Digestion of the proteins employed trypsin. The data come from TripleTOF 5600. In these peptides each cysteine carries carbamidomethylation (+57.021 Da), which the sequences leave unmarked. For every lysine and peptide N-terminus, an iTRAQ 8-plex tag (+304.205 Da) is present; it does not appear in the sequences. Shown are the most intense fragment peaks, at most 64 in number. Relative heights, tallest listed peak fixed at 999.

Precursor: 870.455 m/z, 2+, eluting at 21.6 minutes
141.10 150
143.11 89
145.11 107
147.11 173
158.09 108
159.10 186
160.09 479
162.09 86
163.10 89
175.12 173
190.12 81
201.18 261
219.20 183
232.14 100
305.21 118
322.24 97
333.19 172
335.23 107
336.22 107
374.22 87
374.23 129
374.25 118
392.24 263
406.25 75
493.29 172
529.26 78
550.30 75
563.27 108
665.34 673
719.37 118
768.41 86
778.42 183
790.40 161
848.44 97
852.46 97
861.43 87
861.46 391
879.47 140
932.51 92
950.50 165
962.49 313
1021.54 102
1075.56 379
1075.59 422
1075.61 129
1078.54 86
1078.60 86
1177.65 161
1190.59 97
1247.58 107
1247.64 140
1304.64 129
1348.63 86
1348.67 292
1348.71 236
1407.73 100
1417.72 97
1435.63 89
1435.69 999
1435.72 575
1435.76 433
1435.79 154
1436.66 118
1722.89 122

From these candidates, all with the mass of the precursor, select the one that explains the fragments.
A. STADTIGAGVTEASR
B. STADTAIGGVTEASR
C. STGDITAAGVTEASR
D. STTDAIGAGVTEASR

It is C, STGDITAAGVTEASR. Count the b and y ions that match: 13 for A, 11 for B, 20 for C and 13 for D.

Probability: 99%
Matched peaks: {"b4": 665.34, "y11": 1075.59, "y9": 861.46, "y10": 962.49, "y14": 1348.67, "b1": 392.24, "b5": 778.42, "y1": 175.12, "y3": 333.19, "b2": 493.29, "b7": 950.50, "y8": 790.40, "b10": 1177.65, "b6": 879.47, "y13": 1247.64, "y7": 719.37, "y5": 563.27, "b8": 1021.54, "b12": 1407.73, "y12": 1190.59, "b7-18": 932.51}